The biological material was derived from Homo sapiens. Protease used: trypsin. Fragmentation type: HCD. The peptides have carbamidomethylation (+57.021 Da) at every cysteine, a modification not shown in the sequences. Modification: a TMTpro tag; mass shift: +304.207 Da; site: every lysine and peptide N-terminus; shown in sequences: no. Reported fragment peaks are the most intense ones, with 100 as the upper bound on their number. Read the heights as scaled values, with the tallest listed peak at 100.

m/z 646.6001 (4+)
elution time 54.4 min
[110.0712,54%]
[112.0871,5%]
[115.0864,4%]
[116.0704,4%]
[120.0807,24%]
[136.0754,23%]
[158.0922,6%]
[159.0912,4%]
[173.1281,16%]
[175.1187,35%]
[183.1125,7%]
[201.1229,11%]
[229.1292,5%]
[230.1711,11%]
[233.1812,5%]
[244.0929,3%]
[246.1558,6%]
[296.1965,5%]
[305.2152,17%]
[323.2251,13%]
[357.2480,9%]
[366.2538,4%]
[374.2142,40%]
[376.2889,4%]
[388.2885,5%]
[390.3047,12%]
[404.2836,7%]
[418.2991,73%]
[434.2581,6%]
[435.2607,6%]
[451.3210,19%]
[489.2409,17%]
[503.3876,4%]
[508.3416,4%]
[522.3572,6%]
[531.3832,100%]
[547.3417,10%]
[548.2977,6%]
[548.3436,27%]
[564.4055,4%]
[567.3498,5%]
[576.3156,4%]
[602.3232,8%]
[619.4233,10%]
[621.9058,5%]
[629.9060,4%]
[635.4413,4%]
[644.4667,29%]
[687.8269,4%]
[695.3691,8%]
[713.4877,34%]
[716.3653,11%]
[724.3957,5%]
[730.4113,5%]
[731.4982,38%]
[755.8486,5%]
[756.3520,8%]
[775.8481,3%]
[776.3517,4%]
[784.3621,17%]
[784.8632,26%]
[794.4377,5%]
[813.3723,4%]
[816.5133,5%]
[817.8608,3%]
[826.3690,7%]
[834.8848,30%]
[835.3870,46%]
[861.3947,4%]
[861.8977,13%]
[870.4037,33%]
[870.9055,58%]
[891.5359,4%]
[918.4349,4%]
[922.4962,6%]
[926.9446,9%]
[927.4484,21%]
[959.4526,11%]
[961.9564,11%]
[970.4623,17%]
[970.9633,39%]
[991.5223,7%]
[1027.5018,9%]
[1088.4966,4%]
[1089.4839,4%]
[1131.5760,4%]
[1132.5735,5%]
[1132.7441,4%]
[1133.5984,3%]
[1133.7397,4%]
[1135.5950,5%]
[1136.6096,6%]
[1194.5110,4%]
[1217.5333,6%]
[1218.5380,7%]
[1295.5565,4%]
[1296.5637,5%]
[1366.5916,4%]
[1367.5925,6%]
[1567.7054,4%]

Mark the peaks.
b2: 531.3832
b1: 418.2991
y16(2+) M+1: 870.9055
immonium H: 110.0712
y15(2+) M+1: 835.3870
y3: 374.2142
y18(2+) M+1: 970.9633
b4: 731.4982
y1: 175.1187
b4-H2O: 713.4877
y16(2+): 870.4037
y15(2+): 834.8848
b3: 644.4667
y14(2+) M+1: 784.8632
y18(2+): 970.4623
y4: 489.2409
intact tag: 305.2152
y14(2+): 784.3621
internal-IS-CO: 173.1281
y16-NH3(2+): 861.8977
a1: 390.3047
y9: 959.4526
internal-IS: 201.1229
y6: 716.3653
y18-NH3(2+): 961.9564
y17(2+): 926.9446
y5: 602.3232
y13(2+) M+1: 756.3520
b16(2+): 991.5223
y11 M+1: 1218.5380
y15-NH3(2+): 826.3690
internal-IS-H2O: 183.1125
y1-NH3: 158.0922
y2: 246.1558
y11: 1217.5333
immonium R-NH3: 112.0871
y13(2+): 755.8486
y2-NH3: 229.1292
y16-H2O(2+): 861.3947
y14: 1567.7054
y14-NH3(2+) M+1: 776.3517
y17-NH3(2+): 918.4349
y10: 1088.4966
a2: 503.3876
y14-NH3(2+): 775.8481
internal-EN: 244.0929

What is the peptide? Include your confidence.
ILISLATGHREEGGENLDQAR
Probability correct: 0.99

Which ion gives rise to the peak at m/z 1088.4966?
Assignment for m/z 1088.4966: y10, i.e. the last 10 residues (EGGENLDQAR), charge 1+.

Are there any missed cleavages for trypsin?
Cleavage did not occur after R10; the total is 1.

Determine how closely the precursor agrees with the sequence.
Calc. m/z 646.6007, error -0.9 ppm.